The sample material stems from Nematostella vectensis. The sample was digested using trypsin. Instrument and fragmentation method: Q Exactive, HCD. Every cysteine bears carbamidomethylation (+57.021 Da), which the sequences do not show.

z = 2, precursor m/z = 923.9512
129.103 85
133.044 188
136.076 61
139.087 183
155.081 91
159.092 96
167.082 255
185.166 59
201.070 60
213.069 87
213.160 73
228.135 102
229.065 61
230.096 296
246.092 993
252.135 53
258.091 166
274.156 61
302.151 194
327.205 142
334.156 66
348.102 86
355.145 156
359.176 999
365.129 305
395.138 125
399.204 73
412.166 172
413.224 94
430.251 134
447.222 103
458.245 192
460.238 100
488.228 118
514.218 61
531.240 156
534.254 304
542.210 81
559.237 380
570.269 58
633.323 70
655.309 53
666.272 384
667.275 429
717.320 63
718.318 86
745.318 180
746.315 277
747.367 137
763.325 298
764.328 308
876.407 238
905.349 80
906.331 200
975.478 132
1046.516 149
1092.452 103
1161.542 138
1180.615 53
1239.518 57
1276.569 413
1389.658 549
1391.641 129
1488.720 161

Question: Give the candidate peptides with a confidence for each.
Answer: MNLVLDDAVENVSGNEK
Confidence in the match: confident
Alternatives: none close

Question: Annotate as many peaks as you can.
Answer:
y4	447.22
y5	534.25
y6	633.32
y7	747.37
y8	876.41
y9	975.48
y10	1046.52
y11	1161.54
y12	1276.57
y13	1389.66
y14	1488.72
b2	246.09
b3	359.18
b4	458.25
y1-H2O	129.10
b2-NH3	229.07
a4	430.25
internal NLV	327.21